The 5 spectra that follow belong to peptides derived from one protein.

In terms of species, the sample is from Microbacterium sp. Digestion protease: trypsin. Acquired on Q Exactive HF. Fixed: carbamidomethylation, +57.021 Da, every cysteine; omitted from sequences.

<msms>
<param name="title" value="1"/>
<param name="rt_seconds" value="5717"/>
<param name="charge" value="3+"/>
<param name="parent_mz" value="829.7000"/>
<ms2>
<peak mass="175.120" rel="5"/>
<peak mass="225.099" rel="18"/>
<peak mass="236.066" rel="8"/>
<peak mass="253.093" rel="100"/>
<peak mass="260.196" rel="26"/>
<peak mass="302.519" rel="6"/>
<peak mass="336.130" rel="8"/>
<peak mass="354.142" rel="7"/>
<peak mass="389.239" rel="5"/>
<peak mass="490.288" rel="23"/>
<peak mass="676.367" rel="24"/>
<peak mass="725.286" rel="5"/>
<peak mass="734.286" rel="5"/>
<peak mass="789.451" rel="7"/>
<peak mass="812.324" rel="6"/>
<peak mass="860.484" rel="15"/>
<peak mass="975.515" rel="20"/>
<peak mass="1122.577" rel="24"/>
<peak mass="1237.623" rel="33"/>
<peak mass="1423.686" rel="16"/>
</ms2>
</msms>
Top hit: DHTGEGHNESWDFDALWTELK - very high, 99%
Ions assigned:
ion	m/z
y2	260.196
y3	389.239
y4	490.288
y5	676.367
y6	789.451
y7	860.484
y8	975.515
y9	1122.577
y10	1237.623
y11	1423.686
b2	253.093
b3	354.142
b7	734.286
b3-H2O	336.130
a2	225.099

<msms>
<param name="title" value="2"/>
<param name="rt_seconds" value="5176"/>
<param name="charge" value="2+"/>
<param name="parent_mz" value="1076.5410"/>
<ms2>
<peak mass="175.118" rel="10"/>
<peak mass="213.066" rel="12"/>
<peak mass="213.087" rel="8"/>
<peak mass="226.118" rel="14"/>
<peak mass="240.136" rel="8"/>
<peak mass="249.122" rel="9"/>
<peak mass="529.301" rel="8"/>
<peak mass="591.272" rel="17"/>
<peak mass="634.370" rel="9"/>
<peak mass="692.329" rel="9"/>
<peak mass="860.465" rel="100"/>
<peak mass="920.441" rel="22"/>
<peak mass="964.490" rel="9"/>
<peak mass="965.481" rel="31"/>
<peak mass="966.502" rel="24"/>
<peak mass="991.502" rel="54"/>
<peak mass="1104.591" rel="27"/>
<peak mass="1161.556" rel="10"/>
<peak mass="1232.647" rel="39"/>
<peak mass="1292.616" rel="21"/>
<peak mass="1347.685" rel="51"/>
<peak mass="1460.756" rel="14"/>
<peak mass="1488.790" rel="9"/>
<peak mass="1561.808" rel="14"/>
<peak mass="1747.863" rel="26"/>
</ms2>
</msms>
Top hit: FEKGETLDQLMPEAFAAVR - very high, 99%
Ions assigned:
ion	m/z
y1	175.118
y6	634.370
y8	860.465
y9	991.502
y10	1104.591
y11	1232.647
y12	1347.685
y13	1460.756
y14	1561.808
y16	1747.863
b5	591.272
b6	692.329
b8	920.441
b10	1161.556
b11	1292.616
a2	249.122

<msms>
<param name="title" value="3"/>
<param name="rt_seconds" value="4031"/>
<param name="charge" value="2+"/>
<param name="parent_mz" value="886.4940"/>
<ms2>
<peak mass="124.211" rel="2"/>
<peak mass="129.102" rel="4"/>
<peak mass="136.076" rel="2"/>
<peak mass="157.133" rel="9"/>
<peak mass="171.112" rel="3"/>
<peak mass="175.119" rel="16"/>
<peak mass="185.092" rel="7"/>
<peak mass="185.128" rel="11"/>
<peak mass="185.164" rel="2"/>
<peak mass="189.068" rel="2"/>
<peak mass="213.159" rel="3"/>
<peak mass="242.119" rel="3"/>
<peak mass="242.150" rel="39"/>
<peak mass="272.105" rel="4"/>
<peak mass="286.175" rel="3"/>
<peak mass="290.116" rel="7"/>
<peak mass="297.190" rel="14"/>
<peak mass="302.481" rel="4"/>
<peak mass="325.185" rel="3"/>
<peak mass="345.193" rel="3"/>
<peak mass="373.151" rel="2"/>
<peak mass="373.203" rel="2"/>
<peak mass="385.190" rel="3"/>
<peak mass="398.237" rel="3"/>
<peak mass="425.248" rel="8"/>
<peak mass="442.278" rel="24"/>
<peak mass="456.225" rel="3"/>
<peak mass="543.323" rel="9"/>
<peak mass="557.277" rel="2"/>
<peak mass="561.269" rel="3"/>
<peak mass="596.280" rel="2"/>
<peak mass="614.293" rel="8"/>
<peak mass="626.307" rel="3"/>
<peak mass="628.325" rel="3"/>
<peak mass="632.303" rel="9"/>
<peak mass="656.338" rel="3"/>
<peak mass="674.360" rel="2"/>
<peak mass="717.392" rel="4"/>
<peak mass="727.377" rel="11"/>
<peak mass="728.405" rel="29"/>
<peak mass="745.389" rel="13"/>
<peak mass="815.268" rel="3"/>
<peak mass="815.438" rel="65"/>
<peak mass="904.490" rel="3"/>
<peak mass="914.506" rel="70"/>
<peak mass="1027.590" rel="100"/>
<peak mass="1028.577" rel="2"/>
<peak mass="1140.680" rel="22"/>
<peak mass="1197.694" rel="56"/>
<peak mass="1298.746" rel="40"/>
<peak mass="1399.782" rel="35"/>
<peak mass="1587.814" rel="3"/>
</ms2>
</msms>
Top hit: ALGMTTGIIVSGQTPAVR - very high, 99%
Ions assigned:
ion	m/z
y1	175.119
y4	442.278
y5	543.323
y7	728.405
y8	815.438
y9	914.506
y10	1027.590
y11	1140.680
y12	1197.694
y13	1298.746
y14	1399.782
b2	185.128
b3	242.150
b7	632.303
b8	745.389
y4-NH3	425.248
b5-H2O	456.225
b6-H2O	557.277
b7-H2O	614.293
b8-H2O	727.377
a2	157.133
a8	717.392
internal LG	171.112
internal IV-CO	185.164
internal GM	189.068
internal IV	213.159
internal GMT-H2O	272.105
internal GMT	290.116

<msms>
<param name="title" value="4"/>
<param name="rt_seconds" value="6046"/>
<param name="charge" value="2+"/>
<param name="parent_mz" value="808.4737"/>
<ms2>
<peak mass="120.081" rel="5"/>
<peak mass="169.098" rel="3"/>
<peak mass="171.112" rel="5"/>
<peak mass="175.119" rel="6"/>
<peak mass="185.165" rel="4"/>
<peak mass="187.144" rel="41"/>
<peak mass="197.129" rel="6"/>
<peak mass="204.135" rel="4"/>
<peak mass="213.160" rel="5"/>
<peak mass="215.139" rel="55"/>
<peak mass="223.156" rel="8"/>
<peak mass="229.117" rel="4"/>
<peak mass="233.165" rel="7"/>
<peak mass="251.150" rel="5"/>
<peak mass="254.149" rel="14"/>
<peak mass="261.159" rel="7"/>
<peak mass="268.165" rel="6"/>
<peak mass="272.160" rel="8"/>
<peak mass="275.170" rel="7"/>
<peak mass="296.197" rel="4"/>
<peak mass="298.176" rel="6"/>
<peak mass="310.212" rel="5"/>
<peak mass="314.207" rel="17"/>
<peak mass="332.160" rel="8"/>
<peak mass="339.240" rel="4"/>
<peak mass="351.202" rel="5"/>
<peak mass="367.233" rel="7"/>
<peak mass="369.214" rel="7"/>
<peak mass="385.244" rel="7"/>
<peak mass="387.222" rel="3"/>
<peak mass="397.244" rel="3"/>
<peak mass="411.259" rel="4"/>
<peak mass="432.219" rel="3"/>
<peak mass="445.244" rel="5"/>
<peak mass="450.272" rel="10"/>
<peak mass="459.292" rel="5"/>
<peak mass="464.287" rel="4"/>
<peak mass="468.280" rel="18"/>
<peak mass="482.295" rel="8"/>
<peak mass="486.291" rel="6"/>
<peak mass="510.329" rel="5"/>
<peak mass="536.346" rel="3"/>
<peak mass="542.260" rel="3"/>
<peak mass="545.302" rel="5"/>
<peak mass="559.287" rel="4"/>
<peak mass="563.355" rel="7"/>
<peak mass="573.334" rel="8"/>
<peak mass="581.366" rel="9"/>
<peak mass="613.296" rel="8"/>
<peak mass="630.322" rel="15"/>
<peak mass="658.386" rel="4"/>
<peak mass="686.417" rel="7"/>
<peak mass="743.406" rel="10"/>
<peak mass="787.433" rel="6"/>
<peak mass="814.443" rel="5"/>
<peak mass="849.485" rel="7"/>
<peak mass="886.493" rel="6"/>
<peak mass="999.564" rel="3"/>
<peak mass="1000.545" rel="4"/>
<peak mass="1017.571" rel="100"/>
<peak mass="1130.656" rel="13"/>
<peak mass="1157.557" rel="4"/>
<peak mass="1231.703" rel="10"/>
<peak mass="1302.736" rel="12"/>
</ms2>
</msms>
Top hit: TLVATLPAYLNAIAGK - very high, 99%
Ions assigned:
ion	m/z
y2	204.135
y3	275.170
y5	459.292
y6	573.334
y7	686.417
y8	849.485
y10	1017.571
y11	1130.656
y12	1231.703
y13	1302.736
b2	215.139
b3	314.207
b4	385.244
b5	486.291
y10-NH3	1000.545
b2-H2O	197.129
b3-H2O	296.197
b4-H2O	367.233
b5-H2O	468.280
b6-H2O	581.366
a2	187.144
internal PA	169.098
internal VA	171.112
internal LV-CO	185.165
internal LV	213.160
internal VAT-H2O	254.149
internal VAT	272.160
internal PAY	332.160
internal LPAY	445.244
internal PAYLN	559.287
internal PAYLNA	630.322

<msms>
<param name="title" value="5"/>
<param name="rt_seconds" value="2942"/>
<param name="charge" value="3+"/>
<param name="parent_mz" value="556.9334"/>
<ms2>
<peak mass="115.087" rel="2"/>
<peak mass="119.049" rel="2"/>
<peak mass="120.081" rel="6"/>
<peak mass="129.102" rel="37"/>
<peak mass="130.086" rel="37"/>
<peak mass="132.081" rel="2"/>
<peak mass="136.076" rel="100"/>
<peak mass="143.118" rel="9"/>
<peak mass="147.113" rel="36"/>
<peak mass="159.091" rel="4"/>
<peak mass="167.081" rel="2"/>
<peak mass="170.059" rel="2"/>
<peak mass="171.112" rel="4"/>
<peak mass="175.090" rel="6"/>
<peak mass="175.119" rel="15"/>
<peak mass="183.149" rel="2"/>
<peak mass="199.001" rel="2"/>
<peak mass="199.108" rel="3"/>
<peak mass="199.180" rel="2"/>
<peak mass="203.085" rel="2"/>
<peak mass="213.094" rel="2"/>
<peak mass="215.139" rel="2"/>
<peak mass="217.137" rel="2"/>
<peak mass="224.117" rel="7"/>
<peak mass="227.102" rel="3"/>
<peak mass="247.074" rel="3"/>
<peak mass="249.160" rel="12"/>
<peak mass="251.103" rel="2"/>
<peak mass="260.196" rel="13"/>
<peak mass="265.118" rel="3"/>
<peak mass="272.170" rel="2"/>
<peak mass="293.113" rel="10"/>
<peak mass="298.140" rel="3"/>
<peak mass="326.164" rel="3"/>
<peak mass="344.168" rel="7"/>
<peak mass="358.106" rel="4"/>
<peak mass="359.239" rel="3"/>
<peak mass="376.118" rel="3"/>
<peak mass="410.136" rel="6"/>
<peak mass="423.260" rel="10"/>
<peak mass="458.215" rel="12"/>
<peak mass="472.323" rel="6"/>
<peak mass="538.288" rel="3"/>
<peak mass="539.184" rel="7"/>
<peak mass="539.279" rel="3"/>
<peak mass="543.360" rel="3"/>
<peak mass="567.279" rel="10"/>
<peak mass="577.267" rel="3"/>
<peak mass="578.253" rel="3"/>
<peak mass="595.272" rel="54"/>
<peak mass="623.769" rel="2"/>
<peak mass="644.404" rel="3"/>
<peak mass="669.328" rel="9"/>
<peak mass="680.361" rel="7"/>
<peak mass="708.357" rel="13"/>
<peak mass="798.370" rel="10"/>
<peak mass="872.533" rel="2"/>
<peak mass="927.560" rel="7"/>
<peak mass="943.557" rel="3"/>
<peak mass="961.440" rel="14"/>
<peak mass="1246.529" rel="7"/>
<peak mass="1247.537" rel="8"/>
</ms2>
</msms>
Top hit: WRDHLYEMDYLK - very high, 99%
Ions assigned:
ion	m/z
y1	147.113
y2	260.196
y3	423.260
y4	538.288
y5	669.328
y6	798.370
y7	961.440
b3	458.215
b4	595.272
b4++	298.140
b5	708.357
b9	1246.529
b9++	623.769
y1-H2O	129.102
y1-NH3	130.086
b2-NH3	326.164
b4-H2O	577.267
a4	567.279
a5	680.361
internal MD	247.074
internal YE-CO	265.118
internal YE	293.113
internal EMD-H2O	358.106
internal EMD	376.118
internal MDY	410.136
internal YEMD	539.184
imm. Y	136.076
imm. W	159.091
b9 isotope	1247.537
Another precursor seems to contribute: MAPEGGKAPSVTALLAR [z=3] - y1 175.119, b2 203.085, y3 359.239, y4 472.323, y5 543.360, y6 644.404, y9 927.560

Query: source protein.
Protein translocase subunit SecA (secA, A0AAJ5V9M0, Microbacterium maritypicum).

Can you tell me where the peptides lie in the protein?
FEKGETLDQLMPEAFAAVR (53-71), TLVATLPAYLNAIAGK (108-123), ALGMTTGIIVSGQTPAVR (148-165), DHTGEGHNESWDFDALWTELK (687-707), WRDHLYEMDYLK (775-786).

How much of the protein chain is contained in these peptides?
Together they cover 86 out of 933 residues (9%).